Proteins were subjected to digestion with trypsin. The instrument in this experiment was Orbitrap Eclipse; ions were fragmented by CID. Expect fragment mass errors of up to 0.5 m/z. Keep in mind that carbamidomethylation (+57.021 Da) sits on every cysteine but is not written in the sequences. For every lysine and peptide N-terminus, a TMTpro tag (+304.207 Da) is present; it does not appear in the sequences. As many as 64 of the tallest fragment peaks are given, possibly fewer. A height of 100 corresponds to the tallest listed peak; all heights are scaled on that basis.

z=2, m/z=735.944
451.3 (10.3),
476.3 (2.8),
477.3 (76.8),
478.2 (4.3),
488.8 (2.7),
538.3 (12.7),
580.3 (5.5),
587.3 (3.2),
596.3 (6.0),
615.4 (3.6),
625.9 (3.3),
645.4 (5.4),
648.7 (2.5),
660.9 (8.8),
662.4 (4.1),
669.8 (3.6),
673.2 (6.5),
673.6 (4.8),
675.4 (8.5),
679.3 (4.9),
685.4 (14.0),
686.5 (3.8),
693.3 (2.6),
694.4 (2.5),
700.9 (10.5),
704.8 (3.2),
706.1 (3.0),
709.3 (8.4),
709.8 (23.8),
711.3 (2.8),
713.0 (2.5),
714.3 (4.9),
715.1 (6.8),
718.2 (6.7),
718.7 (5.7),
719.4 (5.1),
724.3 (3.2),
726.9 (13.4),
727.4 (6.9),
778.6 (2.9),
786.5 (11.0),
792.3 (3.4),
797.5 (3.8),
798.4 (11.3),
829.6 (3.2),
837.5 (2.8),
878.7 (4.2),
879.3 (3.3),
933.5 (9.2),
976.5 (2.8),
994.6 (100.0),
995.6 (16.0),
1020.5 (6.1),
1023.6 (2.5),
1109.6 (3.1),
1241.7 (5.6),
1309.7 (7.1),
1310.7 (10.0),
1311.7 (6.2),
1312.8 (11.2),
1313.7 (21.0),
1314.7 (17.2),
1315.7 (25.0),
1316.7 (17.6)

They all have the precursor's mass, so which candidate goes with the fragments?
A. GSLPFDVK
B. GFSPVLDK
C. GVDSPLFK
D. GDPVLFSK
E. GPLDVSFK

D fits best.

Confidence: very strong
Marked peaks: 451.3 y1, 477.3 b2, 478.2 b2+i, 538.3 y2, 645.4 a4, 685.4 y3, 686.5 y3+i, 726.9 precursor-H2O²⁺, 786.5 b5, 798.4 y4, 933.5 b6, 976.5 y6-H2O, 994.6 y6, 995.6 y6+i, 1020.5 b7, 1109.6 y7